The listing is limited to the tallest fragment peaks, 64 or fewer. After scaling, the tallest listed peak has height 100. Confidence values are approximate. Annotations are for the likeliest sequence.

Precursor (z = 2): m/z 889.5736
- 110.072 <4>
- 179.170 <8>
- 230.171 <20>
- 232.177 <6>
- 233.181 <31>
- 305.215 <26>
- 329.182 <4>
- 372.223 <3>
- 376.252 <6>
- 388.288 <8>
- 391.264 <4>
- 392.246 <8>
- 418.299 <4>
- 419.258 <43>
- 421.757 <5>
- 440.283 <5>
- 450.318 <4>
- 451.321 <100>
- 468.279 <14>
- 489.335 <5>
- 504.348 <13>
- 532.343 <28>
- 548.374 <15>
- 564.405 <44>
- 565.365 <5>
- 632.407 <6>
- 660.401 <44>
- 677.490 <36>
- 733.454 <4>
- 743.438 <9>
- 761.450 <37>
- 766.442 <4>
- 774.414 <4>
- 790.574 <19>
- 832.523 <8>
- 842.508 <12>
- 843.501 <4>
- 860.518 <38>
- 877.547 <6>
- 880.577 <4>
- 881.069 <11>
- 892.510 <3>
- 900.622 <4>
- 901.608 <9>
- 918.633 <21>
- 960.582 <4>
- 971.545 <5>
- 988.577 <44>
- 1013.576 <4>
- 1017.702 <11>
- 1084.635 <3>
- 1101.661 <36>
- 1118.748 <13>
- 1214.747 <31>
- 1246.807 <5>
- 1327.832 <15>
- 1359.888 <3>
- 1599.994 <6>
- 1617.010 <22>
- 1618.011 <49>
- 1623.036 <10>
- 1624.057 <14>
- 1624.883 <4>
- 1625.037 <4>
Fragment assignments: 451.321 is y1 +K[TMTpro], 564.405 is y2 +I, 677.490 is y3 +L, 790.574 is y4 +L, 918.633 is y5 +Q, 1017.702 is y6 +V, 1118.748 is y7 +T, 1246.807 is y8 +Q, 1359.888 is y9 +L, 419.258 is b1 +[TMTpro]-N, 532.343 is b2 +L, 660.401 is b3 +Q, 761.450 is b4 +T, 860.518 is b5 +V, 988.577 is b6 +Q, 1101.661 is b7 +L, 1214.747 is b8 +L, 1327.832 is b9 +I, 901.608 is y5-NH3, 743.438 is b4-H2O, 842.508 is b5-H2O, 971.545 is b6-NH3, 1084.635 is b7-NH3, 391.264 is a1, 504.348 is a2, 632.407 is a3, 733.454 is a4, 832.523 is a5, 960.582 is a6, 880.577 is p-H2O^2+, 881.069 is p-NH3^2+, 329.182 is int. QTV, 305.215 is cleaved tag
Possible sequences: {"[TMTpro]-NLQTVQLLIK[TMTpro]": 0.99}
PTMs: a TMTpro tag on the N-terminus and a TMTpro tag on K10; Elemental formula: C69[13C]14H146N16[15N]4O21; Calculated monoisotopic mass: 1777.1323 Da; Precursor error: +0.2 ppm; Share of listed intensity explained: 71%; Bond coverage: 9 of 9; From protein: Spectrin beta chain, non-erythrocytic 1 (SPTBN1, Q01082)

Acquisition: Sample from Homo sapiens. Recorded for this sample: material: cells; health: childhood B cell precursor acute lymphoblastic leukemia; extract: soluble protein after heat treatment; fraction: 56. Peptides were generated by digestion with trypsin. The instrument was Q Exactive HF, and the fragmentation method was HCD.